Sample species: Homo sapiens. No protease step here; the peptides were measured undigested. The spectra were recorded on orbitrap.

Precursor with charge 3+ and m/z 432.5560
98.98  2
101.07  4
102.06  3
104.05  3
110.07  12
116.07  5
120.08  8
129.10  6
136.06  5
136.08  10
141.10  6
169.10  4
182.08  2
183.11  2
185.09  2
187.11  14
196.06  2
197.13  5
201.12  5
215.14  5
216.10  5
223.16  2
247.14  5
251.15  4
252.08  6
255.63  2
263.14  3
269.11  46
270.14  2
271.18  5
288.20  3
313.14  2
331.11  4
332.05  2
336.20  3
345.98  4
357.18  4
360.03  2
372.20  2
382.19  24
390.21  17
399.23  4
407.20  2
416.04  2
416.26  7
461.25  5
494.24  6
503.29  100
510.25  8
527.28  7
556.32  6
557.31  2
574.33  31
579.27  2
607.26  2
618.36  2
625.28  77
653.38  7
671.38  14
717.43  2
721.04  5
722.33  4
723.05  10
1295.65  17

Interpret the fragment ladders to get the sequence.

The precursor is at m/z 432.5560, its charge is 3+, and its neutral mass is 1294.646 Da.

Start at 19.018 (water plus a proton) and follow the y series from the C-terminus:
y2 288.20: +269.18 = a gap that fits L/I + R (order open)
y3 416.26: +128.06 = Q
y4 503.29: +87.03 = S
y5 574.33: +71.04 = A
y6 671.38: +97.05 = P
Last y ion to whole peptide (MH+): 624.27 = a gap of unknown composition

b fragments, read from the N-terminus, starting with one proton (1.007):
b2 269.11: +268.10 = a gap that fits H + M (order open)
b3 382.19: +113.08 = L/I
b4 510.25: +128.06 = Q
b5 625.28: +115.03 = D
b6 722.33: +97.05 = P

Partial sequence: <268.10>LQDPASQ<269.18>. L is written for L/I.

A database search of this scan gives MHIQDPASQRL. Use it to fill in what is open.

Gap 268.10 -> MH (268.099)
Gap 269.18 -> RL (269.185)
Calculated mass 1294.645 Da; observed 1294.646 Da.

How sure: 0.99
Assigned peaks: 288.20 -> y2, 416.26 -> y3, 503.29 -> y4, 574.33 -> y5, 671.38 -> y6, 336.20 -> y6++, 269.11 -> b2, 382.19 -> b3, 510.25 -> b4, 255.63 -> b4++, 625.28 -> b5, 313.14 -> b5++, 722.33 -> b6, 271.18 -> y2-NH3, 556.32 -> y5-H2O, 653.38 -> y6-H2O, 607.26 -> b5-H2O, 1295.65 -> prec, 141.10 -> internal PA-CO, 169.10 -> internal PA, 216.10 -> internal SQ, 223.16 -> internal HI-CO, 251.15 -> internal HI, 357.18 -> internal IQD, 372.20 -> internal SQR, 494.24 -> internal HIQD, 101.07 -> Q immonium, 104.05 -> M immonium, 110.07 -> H immonium